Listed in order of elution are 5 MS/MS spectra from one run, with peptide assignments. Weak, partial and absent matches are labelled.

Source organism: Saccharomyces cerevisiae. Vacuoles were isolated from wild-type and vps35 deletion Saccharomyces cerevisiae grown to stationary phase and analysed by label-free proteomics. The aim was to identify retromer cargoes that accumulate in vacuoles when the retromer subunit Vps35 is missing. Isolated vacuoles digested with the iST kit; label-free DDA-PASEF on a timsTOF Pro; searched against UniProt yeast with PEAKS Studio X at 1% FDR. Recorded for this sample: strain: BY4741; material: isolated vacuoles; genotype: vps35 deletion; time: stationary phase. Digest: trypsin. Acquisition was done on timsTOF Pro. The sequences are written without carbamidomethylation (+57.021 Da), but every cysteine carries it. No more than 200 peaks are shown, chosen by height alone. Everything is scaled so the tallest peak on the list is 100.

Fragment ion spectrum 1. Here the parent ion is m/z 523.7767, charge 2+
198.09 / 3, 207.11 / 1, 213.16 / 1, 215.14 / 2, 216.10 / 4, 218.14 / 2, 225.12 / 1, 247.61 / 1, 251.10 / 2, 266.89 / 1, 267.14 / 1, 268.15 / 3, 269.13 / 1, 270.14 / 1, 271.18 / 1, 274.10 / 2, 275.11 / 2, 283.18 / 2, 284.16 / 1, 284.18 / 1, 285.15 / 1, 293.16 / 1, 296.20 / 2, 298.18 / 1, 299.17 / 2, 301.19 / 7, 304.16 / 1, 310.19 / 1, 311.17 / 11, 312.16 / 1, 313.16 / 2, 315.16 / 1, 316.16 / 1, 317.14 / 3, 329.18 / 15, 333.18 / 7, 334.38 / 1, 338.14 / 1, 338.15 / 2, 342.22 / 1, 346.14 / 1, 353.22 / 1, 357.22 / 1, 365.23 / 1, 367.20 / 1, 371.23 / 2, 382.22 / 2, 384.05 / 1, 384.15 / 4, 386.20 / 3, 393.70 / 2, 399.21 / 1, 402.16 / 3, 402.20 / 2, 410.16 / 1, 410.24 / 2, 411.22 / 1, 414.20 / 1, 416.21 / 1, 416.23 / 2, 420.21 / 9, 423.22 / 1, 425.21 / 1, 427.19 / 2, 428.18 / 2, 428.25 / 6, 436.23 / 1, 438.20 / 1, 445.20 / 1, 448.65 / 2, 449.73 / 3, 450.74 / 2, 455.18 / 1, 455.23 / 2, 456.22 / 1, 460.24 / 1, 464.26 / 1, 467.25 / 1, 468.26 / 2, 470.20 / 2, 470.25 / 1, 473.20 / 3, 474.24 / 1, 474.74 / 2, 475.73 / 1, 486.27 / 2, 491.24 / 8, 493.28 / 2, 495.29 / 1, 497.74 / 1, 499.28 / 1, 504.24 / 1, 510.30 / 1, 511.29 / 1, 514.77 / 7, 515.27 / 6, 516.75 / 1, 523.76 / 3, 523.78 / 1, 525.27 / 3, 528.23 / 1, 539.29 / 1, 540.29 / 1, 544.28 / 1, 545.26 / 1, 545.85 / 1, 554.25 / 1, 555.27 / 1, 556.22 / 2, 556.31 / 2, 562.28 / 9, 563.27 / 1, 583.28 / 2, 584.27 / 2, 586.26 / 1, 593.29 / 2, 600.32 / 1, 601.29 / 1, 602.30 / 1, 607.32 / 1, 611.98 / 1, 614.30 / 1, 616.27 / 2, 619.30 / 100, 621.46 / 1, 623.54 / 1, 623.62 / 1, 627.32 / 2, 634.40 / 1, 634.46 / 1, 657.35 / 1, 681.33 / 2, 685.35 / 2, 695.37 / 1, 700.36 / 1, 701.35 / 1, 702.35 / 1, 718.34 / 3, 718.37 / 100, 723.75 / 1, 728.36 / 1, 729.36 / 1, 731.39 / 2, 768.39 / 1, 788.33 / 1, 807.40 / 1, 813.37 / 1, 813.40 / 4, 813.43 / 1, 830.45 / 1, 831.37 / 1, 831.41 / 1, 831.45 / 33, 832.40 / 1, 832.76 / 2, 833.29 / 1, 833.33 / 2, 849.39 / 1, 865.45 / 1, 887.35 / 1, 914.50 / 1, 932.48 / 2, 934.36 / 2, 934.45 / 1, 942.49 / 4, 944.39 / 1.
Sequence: NTLVGAASDAK (confidence 99%)
Fragment matches: {"198.09": "b2-18", "213.16": "int(LV)", "215.14": "int(TL)", "216.10": "b2", "274.10": "int(ASD)", "299.17": "int(VGAA)", "301.19": "a3", "311.17": "b3-18", "312.16": "b3-17", "315.16": "y3-18", "329.18": "b3", "333.18": "y3", "371.23": "int(TLVG)", "402.20": "y4-18", "410.24": "b4-18", "411.22": "b4-17", "416.23": "y9^2+", "420.21": "y4", "428.25": "b4", "467.25": "b5-18", "491.24": "y5", "514.77": "prec-18^2+", "515.27": "prec-18^2+ iso1", "523.78": "prec^2+", "544.28": "y6-18", "545.26": "y6-17", "556.31": "b6", "562.28": "y6", "601.29": "y7-18", "619.30": "y7", "700.36": "y8-18", "701.35": "y8-17", "702.35": "y8-17 iso1", "718.37": "y8", "813.43": "y9-18", "831.45": "y9", "914.50": "y10-18", "932.48": "y10"}

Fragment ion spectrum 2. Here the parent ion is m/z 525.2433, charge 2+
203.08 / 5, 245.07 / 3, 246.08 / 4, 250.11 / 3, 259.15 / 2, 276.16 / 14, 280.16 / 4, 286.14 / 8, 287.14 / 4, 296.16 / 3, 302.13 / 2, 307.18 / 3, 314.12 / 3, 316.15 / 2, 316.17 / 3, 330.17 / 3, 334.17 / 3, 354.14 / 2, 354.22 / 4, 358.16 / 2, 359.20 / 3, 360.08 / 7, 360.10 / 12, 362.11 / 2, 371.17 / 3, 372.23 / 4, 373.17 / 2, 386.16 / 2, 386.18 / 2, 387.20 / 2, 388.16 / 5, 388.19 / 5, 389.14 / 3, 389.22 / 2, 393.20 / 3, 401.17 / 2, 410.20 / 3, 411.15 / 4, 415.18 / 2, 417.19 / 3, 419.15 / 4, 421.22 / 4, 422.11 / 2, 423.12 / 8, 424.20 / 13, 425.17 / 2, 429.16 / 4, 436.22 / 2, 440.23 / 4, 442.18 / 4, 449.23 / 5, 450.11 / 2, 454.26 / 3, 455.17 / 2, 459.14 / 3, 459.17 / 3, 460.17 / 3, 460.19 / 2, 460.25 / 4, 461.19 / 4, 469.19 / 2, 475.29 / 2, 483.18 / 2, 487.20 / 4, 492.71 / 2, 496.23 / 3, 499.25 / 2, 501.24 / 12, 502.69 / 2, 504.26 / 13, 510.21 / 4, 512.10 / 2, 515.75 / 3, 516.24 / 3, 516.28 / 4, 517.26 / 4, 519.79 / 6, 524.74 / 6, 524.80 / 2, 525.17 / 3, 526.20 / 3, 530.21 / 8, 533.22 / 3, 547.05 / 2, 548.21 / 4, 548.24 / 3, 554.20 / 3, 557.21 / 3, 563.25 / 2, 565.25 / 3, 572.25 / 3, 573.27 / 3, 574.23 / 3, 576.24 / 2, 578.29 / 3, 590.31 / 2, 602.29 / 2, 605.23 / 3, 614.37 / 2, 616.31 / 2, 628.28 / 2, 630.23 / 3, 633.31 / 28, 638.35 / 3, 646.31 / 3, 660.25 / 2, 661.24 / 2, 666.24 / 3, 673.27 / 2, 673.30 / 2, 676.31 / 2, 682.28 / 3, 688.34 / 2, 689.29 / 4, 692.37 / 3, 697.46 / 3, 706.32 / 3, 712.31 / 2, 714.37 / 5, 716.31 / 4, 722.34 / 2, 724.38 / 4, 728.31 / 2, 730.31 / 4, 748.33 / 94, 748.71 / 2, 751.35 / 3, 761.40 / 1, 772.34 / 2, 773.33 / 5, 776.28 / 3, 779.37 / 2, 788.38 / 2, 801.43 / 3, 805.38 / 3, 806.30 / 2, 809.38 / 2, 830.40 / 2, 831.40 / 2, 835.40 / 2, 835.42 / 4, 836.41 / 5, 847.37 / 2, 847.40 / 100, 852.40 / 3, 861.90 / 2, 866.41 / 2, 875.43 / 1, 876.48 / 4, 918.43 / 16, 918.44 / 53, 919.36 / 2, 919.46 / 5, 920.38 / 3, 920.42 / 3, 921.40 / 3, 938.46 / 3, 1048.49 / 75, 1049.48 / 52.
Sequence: MAVDEDLEK (confidence 99%)
Fragment matches: {"203.08": "b2", "245.07": "int(DE)", "276.16": "y2", "358.16": "int(EDL)", "360.10": "int(DED)", "415.18": "int(AVDE)", "417.19": "b4", "424.20": "y7^2+", "487.20": "int(EDLE)", "504.26": "y4", "516.24": "prec-18^2+", "633.31": "y5", "661.24": "b6", "730.31": "y6-18", "748.33": "y6", "847.40": "y7", "918.44": "y8", "1049.48": "prec"}

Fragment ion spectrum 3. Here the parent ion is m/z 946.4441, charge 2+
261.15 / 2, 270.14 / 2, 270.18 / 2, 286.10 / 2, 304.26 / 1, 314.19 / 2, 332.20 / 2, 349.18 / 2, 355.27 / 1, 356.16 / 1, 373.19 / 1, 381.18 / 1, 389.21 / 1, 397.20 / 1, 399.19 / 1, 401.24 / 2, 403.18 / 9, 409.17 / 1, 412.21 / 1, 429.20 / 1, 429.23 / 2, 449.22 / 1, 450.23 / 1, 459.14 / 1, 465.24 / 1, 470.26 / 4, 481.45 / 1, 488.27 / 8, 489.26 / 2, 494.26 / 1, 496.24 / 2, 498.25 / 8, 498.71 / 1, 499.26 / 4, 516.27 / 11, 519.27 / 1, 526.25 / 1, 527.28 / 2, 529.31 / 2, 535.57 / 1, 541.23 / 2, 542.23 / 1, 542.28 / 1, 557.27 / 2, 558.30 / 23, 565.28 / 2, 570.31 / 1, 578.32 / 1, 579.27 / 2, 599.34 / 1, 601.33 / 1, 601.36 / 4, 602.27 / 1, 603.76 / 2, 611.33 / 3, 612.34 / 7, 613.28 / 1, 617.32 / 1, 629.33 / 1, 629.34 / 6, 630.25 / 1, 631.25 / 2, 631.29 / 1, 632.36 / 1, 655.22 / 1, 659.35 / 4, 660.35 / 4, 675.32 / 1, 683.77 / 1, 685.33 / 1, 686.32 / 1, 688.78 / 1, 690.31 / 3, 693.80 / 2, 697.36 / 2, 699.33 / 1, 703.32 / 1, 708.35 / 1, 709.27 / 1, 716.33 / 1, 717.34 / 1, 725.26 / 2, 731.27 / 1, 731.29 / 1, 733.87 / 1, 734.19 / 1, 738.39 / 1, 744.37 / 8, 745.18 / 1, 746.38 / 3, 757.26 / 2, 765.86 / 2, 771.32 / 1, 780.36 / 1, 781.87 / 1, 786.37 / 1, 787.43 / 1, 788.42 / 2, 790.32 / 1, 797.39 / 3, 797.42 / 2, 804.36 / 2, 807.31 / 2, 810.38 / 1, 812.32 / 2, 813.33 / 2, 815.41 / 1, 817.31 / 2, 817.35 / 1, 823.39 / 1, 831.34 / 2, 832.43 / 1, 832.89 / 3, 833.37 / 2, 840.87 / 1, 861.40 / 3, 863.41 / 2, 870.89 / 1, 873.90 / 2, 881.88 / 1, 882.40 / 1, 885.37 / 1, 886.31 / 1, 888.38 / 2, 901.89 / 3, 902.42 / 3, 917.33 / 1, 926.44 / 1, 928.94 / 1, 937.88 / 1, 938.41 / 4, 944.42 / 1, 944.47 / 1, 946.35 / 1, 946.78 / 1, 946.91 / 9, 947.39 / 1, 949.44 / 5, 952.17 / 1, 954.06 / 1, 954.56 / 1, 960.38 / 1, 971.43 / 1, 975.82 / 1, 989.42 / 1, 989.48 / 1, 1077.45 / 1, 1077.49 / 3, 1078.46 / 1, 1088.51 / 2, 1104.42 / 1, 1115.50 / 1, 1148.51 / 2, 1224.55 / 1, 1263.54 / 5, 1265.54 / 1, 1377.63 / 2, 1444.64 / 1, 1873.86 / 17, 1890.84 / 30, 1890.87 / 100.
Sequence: IDTSVIDAESDSTPNTAR (confidence 99%)
Fragment matches: {"399.19": "b4-18", "403.18": "int(DTSV)", "429.20": "int(IDAE)", "488.27": "a5", "498.25": "b5-18", "499.26": "b5-18 iso1", "516.27": "b5", "558.30": "y5", "611.33": "b6-18", "629.34": "b6", "659.35": "y6", "744.37": "b7", "746.38": "y7", "781.87": "y15^2+", "797.39": "b8-18", "815.41": "b8", "823.39": "y16-18^2+", "861.40": "y8", "926.44": "b9-18", "944.47": "b9", "1077.49": "y10", "1148.51": "y11", "1263.54": "y12"}

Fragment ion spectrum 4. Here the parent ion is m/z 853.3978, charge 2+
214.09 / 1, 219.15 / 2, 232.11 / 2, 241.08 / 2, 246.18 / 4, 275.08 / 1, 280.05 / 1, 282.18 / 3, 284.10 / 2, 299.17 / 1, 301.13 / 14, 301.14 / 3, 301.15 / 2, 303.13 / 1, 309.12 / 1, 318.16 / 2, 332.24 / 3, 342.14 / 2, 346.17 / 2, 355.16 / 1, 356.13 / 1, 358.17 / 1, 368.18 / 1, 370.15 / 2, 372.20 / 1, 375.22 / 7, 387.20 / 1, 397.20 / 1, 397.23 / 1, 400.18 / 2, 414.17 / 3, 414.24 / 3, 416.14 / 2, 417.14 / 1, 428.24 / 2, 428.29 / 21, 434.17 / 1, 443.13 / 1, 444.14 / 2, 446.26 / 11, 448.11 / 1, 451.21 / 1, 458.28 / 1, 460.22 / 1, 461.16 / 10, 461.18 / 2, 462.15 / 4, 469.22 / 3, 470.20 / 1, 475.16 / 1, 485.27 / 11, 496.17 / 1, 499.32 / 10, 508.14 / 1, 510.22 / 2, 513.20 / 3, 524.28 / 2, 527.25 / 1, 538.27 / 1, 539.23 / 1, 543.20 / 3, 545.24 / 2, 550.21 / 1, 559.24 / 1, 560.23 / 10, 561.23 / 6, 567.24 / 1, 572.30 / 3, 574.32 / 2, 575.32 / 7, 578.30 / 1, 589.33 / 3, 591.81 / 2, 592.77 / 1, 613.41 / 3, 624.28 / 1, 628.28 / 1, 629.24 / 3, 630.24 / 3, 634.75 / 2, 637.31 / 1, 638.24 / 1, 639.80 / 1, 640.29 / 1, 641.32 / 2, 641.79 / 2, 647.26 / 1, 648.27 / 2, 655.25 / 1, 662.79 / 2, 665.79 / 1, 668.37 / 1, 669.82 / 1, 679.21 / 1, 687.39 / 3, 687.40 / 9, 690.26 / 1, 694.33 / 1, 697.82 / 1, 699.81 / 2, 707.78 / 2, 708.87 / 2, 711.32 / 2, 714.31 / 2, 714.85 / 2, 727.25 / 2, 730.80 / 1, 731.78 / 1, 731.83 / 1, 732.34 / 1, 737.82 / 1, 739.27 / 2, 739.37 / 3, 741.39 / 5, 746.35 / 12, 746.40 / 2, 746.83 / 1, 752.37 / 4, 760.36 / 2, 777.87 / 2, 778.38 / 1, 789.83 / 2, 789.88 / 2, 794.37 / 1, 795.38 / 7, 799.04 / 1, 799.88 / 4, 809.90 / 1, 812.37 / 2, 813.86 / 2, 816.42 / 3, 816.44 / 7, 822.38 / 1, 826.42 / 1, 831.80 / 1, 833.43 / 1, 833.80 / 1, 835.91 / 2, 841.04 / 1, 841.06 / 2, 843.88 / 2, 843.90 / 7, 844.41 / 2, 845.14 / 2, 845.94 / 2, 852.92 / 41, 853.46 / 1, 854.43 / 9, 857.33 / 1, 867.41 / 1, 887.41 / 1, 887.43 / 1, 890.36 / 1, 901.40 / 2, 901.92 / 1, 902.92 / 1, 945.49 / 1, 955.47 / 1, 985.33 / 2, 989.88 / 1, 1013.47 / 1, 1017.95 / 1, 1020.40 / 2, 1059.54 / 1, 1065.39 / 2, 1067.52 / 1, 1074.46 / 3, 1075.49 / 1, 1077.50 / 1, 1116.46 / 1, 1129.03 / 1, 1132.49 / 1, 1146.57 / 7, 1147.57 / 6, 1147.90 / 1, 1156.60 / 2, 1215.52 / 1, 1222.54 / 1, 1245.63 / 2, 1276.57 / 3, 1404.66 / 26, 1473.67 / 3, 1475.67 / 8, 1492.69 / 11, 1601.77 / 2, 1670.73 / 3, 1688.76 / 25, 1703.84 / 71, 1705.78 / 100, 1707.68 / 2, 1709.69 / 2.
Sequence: WNCVSNEELQAEVK (confidence 99%)
Fragment matches: {"246.18": "y2", "284.10": "b2-17", "301.13": "b2", "375.22": "y3", "444.14": "b3-17", "446.26": "y4", "461.16": "b3", "543.20": "b4-17", "560.23": "b4", "561.23": "b4 iso1", "574.32": "y5", "629.24": "b5-18", "630.24": "b5-17", "647.26": "b5", "687.40": "y6", "694.33": "y12-18^2+", "760.36": "y13^2+", "816.44": "y7", "945.49": "y8", "1059.54": "y9", "1146.57": "y10", "1147.57": "y10 iso1", "1245.63": "y11", "1705.78": "prec"}

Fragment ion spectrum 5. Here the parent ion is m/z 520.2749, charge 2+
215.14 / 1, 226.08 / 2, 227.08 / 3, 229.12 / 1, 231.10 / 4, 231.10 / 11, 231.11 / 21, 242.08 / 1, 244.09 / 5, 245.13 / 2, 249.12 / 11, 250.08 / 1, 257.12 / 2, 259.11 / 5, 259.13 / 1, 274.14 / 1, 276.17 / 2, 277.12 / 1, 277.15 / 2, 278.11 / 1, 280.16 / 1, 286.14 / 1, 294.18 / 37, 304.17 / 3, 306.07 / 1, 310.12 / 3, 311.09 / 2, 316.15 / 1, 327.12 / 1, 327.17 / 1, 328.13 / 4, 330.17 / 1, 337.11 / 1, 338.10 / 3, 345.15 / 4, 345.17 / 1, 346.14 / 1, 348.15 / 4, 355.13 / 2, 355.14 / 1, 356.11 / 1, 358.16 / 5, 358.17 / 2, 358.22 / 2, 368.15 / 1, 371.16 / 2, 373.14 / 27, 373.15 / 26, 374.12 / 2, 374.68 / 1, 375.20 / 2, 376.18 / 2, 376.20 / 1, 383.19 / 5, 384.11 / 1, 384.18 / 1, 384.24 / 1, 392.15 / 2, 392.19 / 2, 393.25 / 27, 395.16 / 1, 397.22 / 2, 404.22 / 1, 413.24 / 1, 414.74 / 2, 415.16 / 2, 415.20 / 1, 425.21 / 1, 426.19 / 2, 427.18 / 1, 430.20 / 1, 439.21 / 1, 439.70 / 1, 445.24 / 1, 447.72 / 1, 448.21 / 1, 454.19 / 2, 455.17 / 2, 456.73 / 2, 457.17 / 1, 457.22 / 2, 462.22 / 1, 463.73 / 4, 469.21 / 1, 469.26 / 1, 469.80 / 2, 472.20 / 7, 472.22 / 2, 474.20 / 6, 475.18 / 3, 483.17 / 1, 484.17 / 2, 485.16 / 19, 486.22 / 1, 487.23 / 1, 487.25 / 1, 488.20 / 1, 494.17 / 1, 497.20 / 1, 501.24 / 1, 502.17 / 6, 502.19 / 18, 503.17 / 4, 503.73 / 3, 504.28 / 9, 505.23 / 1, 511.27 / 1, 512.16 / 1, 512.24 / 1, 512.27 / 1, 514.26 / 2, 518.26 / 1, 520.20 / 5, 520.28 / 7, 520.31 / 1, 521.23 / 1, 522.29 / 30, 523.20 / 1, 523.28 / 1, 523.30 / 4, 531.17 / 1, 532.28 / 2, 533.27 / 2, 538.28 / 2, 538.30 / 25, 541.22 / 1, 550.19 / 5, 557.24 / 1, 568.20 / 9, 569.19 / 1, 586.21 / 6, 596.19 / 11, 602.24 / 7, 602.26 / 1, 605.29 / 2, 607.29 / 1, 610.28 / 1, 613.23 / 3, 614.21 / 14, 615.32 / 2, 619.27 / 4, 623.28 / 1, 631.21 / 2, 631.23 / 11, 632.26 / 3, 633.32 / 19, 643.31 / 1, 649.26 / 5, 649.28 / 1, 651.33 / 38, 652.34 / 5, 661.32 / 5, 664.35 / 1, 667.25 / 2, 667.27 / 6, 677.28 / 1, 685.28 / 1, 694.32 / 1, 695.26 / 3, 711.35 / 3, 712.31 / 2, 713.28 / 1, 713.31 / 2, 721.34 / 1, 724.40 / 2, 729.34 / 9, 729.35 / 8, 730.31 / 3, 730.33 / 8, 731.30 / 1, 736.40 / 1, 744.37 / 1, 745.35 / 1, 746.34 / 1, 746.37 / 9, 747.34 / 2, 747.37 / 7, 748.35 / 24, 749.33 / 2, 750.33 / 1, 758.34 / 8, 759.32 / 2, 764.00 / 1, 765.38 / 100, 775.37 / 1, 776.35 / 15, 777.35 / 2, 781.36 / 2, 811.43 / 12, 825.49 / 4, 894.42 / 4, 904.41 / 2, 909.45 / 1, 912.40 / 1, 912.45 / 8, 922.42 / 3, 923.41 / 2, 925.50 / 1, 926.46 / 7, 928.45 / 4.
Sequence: LSGLM[Oxidation]DLFK (confidence 60%)
Fragment matches: {"276.17": "y2-18", "277.15": "y2-17", "294.18": "y2", "376.18": "int(DLF)", "383.19": "y6-17^2+", "463.73": "y8^2+", "504.28": "y4-18", "511.27": "prec-18^2+", "518.26": "b5", "520.28": "prec^2+", "522.29": "y4", "523.30": "y4 iso1", "746.37": "b7", "747.37": "b7 iso1", "765.38": "y6-17", "909.45": "y8-17", "926.46": "y8"}